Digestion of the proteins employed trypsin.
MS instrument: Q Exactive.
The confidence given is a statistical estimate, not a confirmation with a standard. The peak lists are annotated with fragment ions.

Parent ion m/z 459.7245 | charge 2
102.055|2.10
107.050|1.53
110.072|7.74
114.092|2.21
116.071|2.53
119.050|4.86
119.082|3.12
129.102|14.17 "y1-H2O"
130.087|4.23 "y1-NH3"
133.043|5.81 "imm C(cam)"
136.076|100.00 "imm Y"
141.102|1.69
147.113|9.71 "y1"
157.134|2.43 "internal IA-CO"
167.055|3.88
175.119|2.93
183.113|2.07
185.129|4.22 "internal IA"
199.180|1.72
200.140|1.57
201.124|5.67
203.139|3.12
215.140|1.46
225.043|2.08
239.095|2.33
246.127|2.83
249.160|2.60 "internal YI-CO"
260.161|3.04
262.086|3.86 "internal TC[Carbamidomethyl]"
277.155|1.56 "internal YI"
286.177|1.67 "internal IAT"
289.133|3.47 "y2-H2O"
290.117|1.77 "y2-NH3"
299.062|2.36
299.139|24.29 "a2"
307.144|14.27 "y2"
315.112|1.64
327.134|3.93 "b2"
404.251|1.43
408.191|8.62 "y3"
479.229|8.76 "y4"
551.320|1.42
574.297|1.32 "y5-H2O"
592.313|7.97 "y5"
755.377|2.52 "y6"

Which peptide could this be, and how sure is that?
YYIATC[Carbamidomethyl]K
Confidence in the match: 99%

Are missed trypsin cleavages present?
None were missed.